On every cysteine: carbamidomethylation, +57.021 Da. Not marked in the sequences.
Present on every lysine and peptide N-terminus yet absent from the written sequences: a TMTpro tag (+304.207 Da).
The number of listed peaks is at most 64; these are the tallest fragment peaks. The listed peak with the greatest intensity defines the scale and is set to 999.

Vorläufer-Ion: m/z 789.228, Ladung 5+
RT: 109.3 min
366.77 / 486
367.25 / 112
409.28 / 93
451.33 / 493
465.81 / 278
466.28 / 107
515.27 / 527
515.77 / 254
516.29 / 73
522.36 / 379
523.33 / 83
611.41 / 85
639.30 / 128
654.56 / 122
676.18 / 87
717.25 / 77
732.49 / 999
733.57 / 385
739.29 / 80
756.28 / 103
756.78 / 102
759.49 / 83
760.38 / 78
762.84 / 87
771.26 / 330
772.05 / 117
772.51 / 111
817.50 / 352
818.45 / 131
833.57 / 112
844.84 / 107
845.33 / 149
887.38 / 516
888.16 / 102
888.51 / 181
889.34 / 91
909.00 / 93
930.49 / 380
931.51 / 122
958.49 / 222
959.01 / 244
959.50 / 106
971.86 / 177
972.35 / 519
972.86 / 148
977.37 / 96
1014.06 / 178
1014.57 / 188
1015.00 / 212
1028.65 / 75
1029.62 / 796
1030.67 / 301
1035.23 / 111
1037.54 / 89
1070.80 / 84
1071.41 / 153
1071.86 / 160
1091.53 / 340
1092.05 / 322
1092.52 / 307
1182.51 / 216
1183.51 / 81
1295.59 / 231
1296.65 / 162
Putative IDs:
* IQDVGLVPMGGVMSGAVPAAAAQEAVEEDIPIAK [probable, 90%]
PTMs: only the fixed ones
Backbone bonds with an ion: 8 of 33
Taxon: Homo sapiens
Precursor neutral mass: 3941.104 Da
Fragment assignments:
732.49	y4
1029.62	b7
451.33	y1
366.77	y4²⁺
733.57	y4 M+1
930.49	b6
522.36	y2
817.50	b5
1030.67	b7 M+1
959.01	b17²⁺
1014.06	y17²⁺
818.45	b5 M+1
931.51	b6 M+1
523.33	y2 M+1
759.49	y11²⁺

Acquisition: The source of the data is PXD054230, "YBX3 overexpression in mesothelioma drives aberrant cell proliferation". The sample material stems from Homo sapiens. Sample conditions: material: cultured cells; mixed conditions: mesothelioma patient-derived cell lines 7T, 8T, 13T and healthy primary control cells. The proteins underwent trypsin digestion. The spectra come from Orbitrap Fusion Lumos, and fragmentation was by CID. Expect fragment mass errors of up to 0.5 m/z.